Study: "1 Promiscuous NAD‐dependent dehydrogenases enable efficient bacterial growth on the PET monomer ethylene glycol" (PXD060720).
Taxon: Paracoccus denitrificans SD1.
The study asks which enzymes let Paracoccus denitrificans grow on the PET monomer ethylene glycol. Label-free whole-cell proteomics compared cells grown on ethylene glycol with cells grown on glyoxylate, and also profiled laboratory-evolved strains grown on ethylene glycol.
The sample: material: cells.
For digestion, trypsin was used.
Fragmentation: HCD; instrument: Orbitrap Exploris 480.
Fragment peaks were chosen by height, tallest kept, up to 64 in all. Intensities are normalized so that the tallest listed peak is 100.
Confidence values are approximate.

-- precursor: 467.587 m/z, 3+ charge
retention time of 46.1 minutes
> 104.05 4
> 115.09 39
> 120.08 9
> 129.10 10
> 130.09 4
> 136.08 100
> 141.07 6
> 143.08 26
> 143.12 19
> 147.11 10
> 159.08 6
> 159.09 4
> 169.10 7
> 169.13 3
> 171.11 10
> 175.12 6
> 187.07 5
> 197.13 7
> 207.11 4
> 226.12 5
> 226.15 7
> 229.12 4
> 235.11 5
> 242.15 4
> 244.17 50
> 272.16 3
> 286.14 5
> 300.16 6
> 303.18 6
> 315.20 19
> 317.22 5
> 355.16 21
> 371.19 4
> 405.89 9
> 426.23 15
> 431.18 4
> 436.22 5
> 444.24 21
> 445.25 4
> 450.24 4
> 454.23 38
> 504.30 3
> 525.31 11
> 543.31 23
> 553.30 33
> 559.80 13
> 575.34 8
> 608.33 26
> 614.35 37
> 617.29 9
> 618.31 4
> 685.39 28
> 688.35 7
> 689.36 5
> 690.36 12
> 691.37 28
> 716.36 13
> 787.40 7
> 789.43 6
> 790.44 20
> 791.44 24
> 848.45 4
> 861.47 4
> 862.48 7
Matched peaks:
147.11: y1 +K
244.17: y2 +P
315.20: y3 +A
444.24: y4 +E
543.31: y5 +V
272.16: y5^2+
614.35: y6 +A
685.39: y7 +A
848.45: y8 +Y
197.13: b2 +VP
454.23: b5 +AGE
553.30: b6 +V
716.36: b7 +Y
787.40: b8 +A
129.10: y1-H2O
130.09: y1-NH3
226.15: y2-H2O
426.23: y4-H2O
525.31: y5-H2O
436.22: b5-H2O
169.13: a2
115.09: internal AA-CO
143.08: internal AA
143.12: internal AV-CO
159.08: internal GE-CO
169.10: internal PA
171.11: internal AV
187.07: internal GE
207.11: internal YA-CO
226.12: internal PAG
229.12: internal EV
235.11: internal YA
242.15: internal AAV
286.14: internal GEV
300.16: internal AVE
355.16: internal PAGE
371.19: internal AAVE
617.29: internal PAGEVY
136.08: immonium Y
Best candidate: VPAGEVYAAVEAPK [99%]
Calculated monoisotopic mass: 1399.7347 Da | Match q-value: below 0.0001 | Residues the ladder does not order: V1-P2, A3-E5